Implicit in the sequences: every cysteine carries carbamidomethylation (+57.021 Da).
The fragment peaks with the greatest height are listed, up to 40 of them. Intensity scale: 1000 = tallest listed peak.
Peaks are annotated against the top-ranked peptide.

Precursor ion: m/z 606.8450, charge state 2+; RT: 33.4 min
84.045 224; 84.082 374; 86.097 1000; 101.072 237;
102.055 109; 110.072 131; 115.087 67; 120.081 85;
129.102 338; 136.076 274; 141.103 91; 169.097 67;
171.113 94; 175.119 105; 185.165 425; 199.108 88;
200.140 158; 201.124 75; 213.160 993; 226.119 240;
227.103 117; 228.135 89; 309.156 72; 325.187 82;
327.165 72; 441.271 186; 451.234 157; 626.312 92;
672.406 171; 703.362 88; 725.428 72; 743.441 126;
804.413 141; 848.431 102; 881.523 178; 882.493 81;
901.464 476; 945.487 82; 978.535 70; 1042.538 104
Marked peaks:
  84.045 immonium E-H2O
  84.082 immonium K-NH3
  86.097 immonium L/I
  101.072 immonium Q
  102.055 immonium E
  129.102 y1-H2O
  171.113 AV internal
  185.165 a2
  199.108 PT internal
  213.160 b2
  309.156 PTQ-H2O internal
  327.165 PTQ internal
  451.234 y8++
  626.312 PTQEAV internal
  703.362 y6
  804.413 y7
  901.464 y8
Ranked matches:
1. VLVPTQEAVQ[Deamidated]K (prob. 0.40)
2. VLVPTQ[Deamidated]EAVQK (prob. 0.35)
Observed mass: 1211.675 Da

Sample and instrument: The enzyme used for digestion was trypsin. Instrument used: Q Exactive HF. Fragmentation used: HCD.